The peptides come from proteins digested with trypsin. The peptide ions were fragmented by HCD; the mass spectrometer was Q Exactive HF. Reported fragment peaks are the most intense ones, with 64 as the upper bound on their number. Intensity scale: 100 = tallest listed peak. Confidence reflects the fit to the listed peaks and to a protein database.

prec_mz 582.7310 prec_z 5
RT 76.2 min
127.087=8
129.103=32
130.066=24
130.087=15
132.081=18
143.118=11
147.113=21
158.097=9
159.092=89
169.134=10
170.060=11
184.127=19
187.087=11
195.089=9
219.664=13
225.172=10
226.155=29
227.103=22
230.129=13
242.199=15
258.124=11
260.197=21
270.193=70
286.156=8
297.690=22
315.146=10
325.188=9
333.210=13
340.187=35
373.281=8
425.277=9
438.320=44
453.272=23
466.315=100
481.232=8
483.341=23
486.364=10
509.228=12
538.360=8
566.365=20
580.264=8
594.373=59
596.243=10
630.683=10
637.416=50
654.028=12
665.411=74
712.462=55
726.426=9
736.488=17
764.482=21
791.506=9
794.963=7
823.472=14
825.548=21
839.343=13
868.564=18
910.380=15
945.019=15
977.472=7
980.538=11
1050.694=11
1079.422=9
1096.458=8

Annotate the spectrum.
y1 at 147.11, y2 at 260.20, y3 at 373.28, y4 at 486.36, y6 at 712.46, y7 at 825.55, y9 at 1050.69, y13^2 at 726.43, y14^2 at 794.96, y15^2 at 823.47, y17^2 at 945.02, y18^2 at 980.54, y18^3 at 654.03, b2 at 270.19, b3^2 at 184.13, b4 at 466.32, b5 at 594.37, b5^2 at 297.69, b6 at 665.41, b6^2 at 333.21, b7 at 764.48, y1-18 at 129.10, y1-17 at 130.09, b2-17^2 at 127.09, a2 at 242.20, a4 at 438.32, a6 at 637.42, a7 at 736.49, int GH at 195.09, int PK at 226.16, int PE at 227.10, int WA-28 at 230.13, int WA at 258.12, int VW at 286.16, int WAG at 315.15, int PVQ at 325.19, int LPE at 340.19, int LPEL at 453.27, immonium W at 159.09

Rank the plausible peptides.
* RIPVQAVWAGWGHASENPKLPELLLK (confident)

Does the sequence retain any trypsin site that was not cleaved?
2; cleavage was missed after R1 and K19.

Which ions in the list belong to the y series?
y1, y2, y3, y4, y6, y7, y9, y13, y14, y15, y17 and y18.